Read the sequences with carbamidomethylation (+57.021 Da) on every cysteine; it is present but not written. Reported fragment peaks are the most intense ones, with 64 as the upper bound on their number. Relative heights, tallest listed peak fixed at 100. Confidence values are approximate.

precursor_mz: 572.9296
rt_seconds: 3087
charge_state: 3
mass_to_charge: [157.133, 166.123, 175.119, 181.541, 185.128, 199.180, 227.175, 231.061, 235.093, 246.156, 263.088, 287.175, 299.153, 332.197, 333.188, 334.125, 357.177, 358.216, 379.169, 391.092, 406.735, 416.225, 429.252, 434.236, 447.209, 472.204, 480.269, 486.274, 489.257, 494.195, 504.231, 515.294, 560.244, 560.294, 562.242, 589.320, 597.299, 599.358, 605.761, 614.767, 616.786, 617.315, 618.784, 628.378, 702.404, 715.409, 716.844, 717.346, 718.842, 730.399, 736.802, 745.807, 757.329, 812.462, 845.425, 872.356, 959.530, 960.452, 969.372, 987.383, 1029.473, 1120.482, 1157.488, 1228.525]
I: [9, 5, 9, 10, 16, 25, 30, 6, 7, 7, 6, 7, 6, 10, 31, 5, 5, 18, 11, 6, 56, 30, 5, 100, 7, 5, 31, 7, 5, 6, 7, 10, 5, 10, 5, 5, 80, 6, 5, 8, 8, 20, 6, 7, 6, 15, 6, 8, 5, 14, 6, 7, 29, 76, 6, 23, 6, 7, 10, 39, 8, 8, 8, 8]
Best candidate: LLMMAGIDDCYTSAR
Probability correct: 0.99
PTMs: only the fixed ones; Error: -0.7 ppm; Bond coverage: 13 of 14; Protein: Small ribosomal subunit protein uS5 (RPS2, P15880); Taxon: Homo sapiens; Precursor neutral mass: 1715.767 Da; Order taken from the database: none
Fragment matches:
175.119 y_1
199.180 a_2
227.175 b_2
231.061 int. DD
235.093 int. MM-CO
246.156 y_2
263.088 int. MM
299.153 y_5 2+
333.188 y_3
334.125 int. MMA
357.177 int. AGID
358.216 b_3
379.169 y_6 2+
391.092 int. DDC
416.225 y_4-H2O
434.236 y_4
447.209 int. LMMA
489.257 b_4
494.195 y_8 2+
560.294 b_5
589.320 a_6
597.299 y_5
605.761 y_11-H2O 2+
614.767 y_11 2+
617.315 b_6
702.404 a_7
730.399 b_7
736.802 y_13-H2O 2+
745.807 y_13 2+
757.329 y_6
845.425 b_8
872.356 y_7
960.452 b_9
969.372 y_8-H2O
987.383 y_8
1120.482 b_10
1157.488 y_10
1228.525 y_11

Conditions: Organism: Homo sapiens. The sample: treatment: in situ SDA crosslinking with UV; fraction: SEC fraction 8. Protease: trypsin. The peptides were measured on Orbitrap Eclipse.